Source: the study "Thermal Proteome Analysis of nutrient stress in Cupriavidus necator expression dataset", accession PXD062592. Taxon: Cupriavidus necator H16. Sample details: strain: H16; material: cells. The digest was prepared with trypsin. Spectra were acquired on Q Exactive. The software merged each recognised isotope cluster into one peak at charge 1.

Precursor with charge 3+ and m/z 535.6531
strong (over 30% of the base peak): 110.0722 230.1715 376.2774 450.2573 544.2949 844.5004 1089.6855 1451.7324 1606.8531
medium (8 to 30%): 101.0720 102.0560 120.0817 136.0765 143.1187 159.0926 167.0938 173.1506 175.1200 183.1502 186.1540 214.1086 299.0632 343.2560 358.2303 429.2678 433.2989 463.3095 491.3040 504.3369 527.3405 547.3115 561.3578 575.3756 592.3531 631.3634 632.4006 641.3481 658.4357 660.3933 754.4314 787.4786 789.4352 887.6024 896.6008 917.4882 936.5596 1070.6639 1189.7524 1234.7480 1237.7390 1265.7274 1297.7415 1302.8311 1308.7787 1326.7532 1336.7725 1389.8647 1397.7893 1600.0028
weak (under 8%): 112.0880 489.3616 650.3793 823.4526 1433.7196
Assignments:
- y1 +K(tmt), 376.2774
- y2 +Q, 504.3369
- y3 +A, 575.3756
- b2 +(tmt)-GY, 450.2573
- b3 +P, 547.3115
- b4 +I, 660.3933
- b5 +E, 789.4352
- b6 +Q, 917.4882
- a4, 632.4006
- Imm-Q, 101.0720
- Imm-E, 102.0560
- Imm-Y, 136.0765
- cleaved tag, 230.1715
Peptide call: (tmt)-GYPIEQLAQK(tmt)
Assignment confidence: very high
Could also be: none
Elemental formula: C68[13C]8H123N15[15N]2O20 | Calculated monoisotopic mass: 1603.9339 Da | From protein: Citrate synthase (cisY, Q0K8G2) | Protein positions: 75-84 | Species: Cupriavidus necator | Residues the ladder does not order: G1-Y2